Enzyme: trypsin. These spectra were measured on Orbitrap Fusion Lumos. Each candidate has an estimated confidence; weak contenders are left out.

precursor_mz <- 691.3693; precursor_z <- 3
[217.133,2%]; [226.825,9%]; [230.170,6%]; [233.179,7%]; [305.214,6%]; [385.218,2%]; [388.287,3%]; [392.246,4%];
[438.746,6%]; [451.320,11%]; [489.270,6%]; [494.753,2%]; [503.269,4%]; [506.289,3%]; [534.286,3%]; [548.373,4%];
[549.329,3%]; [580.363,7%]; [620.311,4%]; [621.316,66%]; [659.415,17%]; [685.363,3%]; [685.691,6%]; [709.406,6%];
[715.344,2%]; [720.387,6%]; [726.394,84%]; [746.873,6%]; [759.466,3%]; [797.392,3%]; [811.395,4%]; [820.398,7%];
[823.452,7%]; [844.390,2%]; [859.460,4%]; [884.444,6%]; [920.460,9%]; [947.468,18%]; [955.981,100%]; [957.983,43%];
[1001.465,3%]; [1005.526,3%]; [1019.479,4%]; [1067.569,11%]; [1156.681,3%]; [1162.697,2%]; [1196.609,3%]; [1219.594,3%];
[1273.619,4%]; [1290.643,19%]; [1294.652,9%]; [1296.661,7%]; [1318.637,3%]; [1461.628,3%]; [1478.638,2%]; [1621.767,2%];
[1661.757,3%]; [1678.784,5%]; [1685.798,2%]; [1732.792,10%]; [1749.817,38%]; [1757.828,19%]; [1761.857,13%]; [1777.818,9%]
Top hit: [+304.2071]-SNDVREPFNEEK[+304.2071] 99%
Modifications: a TMTpro tag on the N-terminus and a TMTpro tag on K12; Calculated monoisotopic mass: 2071.0831 Da; Error: +1.4 ppm; Precursor neutral mass: 2071.086 Da
Annotation:
- intact tag, 305.214
- int(VRE), 385.218
- b1, 392.246
- b5(2+), 438.746
- y1, 451.320
- b6-NH3(2+), 494.753
- b6(2+), 503.269
- b2, 506.289
- y6(2+), 534.286
- y2, 580.363
- b3, 621.316
- precursor-H2O(3+), 685.363
- precursor-NH3(3+), 685.691
- y3, 709.406
- b4, 720.387
- y9(2+), 726.394
- b10(2+), 746.873
- b11(2+), 811.395
- y4, 823.452
- b5-NH3, 859.460
- b6, 1005.526
- y6, 1067.569
- y7, 1196.609
- b11, 1621.767